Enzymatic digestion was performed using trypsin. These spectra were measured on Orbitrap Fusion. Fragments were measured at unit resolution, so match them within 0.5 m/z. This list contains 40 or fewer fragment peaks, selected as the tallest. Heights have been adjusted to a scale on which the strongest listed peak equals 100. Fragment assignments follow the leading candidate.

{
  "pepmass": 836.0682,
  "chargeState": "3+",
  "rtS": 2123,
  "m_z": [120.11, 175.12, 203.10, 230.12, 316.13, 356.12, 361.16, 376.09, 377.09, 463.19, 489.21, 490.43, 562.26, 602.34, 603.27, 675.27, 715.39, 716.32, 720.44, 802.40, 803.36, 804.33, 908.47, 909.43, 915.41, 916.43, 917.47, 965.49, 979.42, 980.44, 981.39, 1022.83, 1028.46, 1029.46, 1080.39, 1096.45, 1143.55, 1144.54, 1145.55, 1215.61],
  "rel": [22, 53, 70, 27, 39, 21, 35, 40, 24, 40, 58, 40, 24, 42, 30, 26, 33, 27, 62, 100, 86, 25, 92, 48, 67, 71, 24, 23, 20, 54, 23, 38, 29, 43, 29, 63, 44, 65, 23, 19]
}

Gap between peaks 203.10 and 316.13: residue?
The match is leucine or isoleucine (L/I): gap 113.03, residue mass 113.08.

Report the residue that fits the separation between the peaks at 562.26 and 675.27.
The interval measures 113.01 and matches leucine or isoleucine (L/I), residue mass 113.08.

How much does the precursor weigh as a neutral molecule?
2505.183 Da, which is the difference m/z − 1.00728 multiplied by 3.

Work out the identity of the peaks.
[(175.12, "y1"), (376.09, "y3"), (562.26, "y5"), (675.27, "y6"), (980.44, "y9"), (720.44, "y13^2"), (908.47, "y16^2"), (1096.45, "y19^2"), (203.10, "b2"), (316.13, "b3"), (916.43, "b16^2"), (463.19, "y4 or b4"), (1022.83, "y18^2 or b18^2"), (120.11, "Imm-F"), (981.39, "y9+i")]

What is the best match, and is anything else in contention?
1. MAIFDIFNDIEGC[Carbamidomethyl]PAHLVSSNR (0.99)

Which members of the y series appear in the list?
y1, y3, y5, y6, y9, y13, y16 and y19.

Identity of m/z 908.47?
Peak m/z 908.47 -> y16^2: the last 16 residues (FNDIEGCPAHLVSSNR), charge 2+.